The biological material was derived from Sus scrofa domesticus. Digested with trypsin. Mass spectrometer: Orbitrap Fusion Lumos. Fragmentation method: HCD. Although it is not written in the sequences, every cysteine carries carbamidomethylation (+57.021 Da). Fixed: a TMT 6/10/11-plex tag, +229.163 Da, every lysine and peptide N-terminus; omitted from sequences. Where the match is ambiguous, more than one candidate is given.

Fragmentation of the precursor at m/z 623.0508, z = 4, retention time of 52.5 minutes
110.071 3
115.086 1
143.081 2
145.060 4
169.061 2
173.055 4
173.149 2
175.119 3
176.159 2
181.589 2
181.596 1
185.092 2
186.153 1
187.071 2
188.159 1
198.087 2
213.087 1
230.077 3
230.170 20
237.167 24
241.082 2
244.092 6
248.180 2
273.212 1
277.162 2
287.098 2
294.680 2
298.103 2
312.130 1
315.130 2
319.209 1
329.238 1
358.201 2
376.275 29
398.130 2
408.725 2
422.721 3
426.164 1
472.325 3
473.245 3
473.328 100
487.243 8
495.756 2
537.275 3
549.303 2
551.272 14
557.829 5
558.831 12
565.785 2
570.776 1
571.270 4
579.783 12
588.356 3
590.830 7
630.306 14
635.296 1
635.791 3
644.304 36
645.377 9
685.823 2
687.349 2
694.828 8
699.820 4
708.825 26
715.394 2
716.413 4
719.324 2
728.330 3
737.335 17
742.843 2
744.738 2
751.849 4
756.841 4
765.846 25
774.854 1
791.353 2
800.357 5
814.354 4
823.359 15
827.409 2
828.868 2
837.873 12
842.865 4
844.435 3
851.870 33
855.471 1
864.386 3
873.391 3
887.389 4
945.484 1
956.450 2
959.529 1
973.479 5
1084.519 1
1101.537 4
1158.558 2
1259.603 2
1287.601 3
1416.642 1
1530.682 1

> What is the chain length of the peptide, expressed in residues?
20 amino acid residues.

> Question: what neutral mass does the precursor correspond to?
Take the m/z, subtract 1.00728, multiply what remains by 4, and you get 2488.174 Da.

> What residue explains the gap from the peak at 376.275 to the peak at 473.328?
That is a gap of 97.053, so it matches proline (P) (residue mass 97.053).

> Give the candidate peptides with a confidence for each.
AREEEEQGEEGGDGAAGDPK (prob. 0.99)

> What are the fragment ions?
473.33 y2, 644.30 b9^2, 851.87 b14^2, 376.28 y1, 708.83 b10^2, 765.85 b12^2, 237.17 y2^2, 230.17 whole tag, 737.34 b11^2, 823.36 b13^2, 551.27 b7^2, 579.78 b8^2, 645.38 y4, 487.24 b6^2, 694.83 y13^2, 244.09 int. EGG, 973.48 b6, 173.06 int. GD, 756.84 b12-18^2, 814.35 b13-18^2, 1101.54 b7, 716.41 y5, 145.06 int. GD-28, 842.87 b14-18^2, 699.82 b10-18^2, 887.39 b15^2, 571.27 b8-17^2, 422.72 b5^2, 588.36 y3, 844.44 b5, 1287.60 b9, 728.33 b11-18^2, 230.08 int. GGD, 635.79 b9-17^2, 537.28 y10^2, 187.07 int. GE, 685.82 y13-18^2, 956.45 b6-17, 715.39 b4, 827.41 b5-17, 1259.60 a9, 185.09 int. DP-28, 294.68 y3^2, 358.20 b4^2, 143.08 int. AA, 287.10 int. GGDG, 1158.56 b8, 169.06 int. GE-18, 315.13 int. EQG, 273.21 a1, 570.78 b8-18^2, 1530.68 b12, 945.48 a6, 635.30 b9-18^2, 1416.64 b10, 1084.52 b7-17, 115.09 int. AA-28, 213.09 int. DP

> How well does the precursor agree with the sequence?
Since the calculated m/z is 623.0503, the error works out to +0.9 ppm.